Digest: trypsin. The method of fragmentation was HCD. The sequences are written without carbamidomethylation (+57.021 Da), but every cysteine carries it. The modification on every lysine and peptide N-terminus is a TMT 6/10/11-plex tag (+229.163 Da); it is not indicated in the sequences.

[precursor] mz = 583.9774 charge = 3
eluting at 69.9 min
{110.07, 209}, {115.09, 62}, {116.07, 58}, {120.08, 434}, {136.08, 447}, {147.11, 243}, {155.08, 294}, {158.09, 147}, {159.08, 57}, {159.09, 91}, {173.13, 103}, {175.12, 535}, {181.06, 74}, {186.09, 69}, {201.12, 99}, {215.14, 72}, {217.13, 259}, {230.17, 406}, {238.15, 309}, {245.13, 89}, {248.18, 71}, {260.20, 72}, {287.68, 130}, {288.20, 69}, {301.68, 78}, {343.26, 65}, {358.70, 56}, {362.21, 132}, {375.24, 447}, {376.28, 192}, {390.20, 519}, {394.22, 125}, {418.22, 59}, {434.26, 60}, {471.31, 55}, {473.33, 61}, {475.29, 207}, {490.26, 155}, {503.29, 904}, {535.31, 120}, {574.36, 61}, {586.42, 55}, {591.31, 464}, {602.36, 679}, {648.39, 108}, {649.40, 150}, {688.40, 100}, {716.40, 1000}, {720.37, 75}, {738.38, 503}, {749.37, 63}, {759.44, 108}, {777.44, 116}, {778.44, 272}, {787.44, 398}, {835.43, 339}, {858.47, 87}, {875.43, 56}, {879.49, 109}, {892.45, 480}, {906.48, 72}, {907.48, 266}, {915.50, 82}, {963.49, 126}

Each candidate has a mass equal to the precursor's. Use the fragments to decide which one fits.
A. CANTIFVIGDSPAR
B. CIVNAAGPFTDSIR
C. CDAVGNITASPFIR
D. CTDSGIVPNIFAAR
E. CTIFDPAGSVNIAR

Choice B (CIVNAAGPFTDSIR).

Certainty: 99%
Assigned peaks:
175.12  y1+
288.20  y2+
375.24  y3+
490.26  y4+
591.31  y5+
738.38  y6+
835.43  y7+
418.22  y7++
892.45  y8+
963.49  y9+
390.20  b1+
503.29  b2+
602.36  b3+
716.40  b4+
787.44  b5+
858.47  b6+
915.50  b7+
158.09  y1-NH3+
720.37  y6-H2O+
875.43  y8-NH3+
362.21  a1+
475.29  a2+
574.36  a3+
688.40  a4+
759.44  a5+
155.08  int GP
173.13  int SI-CO
186.09  int NA
201.12  int SI
217.13  int PF-CO
245.13  int PF
120.08  imm F
230.17  tag ion